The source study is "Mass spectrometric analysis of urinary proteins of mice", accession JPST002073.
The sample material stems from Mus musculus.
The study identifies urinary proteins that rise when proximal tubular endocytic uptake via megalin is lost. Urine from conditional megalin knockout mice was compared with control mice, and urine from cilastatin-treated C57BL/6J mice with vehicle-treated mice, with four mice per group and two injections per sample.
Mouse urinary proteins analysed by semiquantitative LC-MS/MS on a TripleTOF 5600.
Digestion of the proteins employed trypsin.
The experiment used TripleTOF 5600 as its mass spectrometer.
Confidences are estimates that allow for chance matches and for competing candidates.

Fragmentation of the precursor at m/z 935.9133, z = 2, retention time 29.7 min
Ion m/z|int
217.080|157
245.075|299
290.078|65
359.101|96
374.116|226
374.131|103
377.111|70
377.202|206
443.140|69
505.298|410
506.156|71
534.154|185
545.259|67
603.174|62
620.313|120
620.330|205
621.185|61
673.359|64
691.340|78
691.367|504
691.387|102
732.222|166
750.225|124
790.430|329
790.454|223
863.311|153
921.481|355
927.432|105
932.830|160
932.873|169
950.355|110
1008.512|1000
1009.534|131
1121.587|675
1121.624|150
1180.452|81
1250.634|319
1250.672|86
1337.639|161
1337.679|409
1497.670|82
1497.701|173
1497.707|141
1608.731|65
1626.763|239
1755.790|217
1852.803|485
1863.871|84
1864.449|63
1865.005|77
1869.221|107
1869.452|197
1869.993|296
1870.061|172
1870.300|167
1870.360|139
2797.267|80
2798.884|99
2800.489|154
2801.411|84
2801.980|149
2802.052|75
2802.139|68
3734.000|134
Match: DEEC(cam)SELSMVADKTEK, 99%
PTMs: carbamidomethylation on C4 | Theoretical neutral mass: 1869.7972 Da | Error: +7.9 ppm | Matched intensity: 59% | Bond coverage: 13 of 15 | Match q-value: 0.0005 | Order not fixed by the main ion series: T14-K16
Ion assignments:
377.202	y3
505.298	y4
620.330	y5
691.367	y6
790.430	y7
921.481	y8
1008.512	y9
1121.587	y10
1250.634	y11
1337.679	y12
1497.701	y13
1626.763	y14
1755.790	y15
245.075	b2
374.116	b3
534.154	b4
621.185	b5
750.225	b6
863.311	b7
950.355	b8
1180.452	b10
673.359	y6-18
1608.731	y14-18
603.174	b5-18
732.222	b6-18
217.080	a2
506.156	a4